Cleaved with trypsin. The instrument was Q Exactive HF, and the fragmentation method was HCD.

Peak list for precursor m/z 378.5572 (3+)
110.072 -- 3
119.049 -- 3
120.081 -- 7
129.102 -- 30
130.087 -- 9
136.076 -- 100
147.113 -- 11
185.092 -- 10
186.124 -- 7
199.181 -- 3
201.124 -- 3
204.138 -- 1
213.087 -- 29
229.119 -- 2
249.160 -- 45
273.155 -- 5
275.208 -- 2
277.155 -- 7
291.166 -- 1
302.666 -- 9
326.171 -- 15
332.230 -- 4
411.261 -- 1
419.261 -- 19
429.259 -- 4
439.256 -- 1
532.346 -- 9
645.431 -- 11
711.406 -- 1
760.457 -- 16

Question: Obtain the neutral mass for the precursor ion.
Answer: Neutral mass = 3 × (m/z − 1.00728) = 1132.650 Da.

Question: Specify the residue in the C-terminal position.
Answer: Lysine, i.e. K.

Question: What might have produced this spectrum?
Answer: YLPDLLSGKK, firm

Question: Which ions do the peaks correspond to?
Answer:
147.113: y1
275.208: y2
332.230: y3
419.261: y4
532.346: y5
645.431: y6
760.457: y7
429.259: y8(2+)
277.155: b2
129.102: y1-H2O
130.087: y1-NH3
249.160: a2
185.092: internal PD-CO
186.124: internal GK
201.124: internal LS
213.087: internal PD
229.119: internal DL
273.155: internal SGK
326.171: internal LPD
439.256: internal LPDL
136.076: imm. Y

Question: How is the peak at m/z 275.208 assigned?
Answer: m/z 275.208 is identified as y2, representing the last 2 residues (KK), charge 1+.

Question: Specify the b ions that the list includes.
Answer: b2.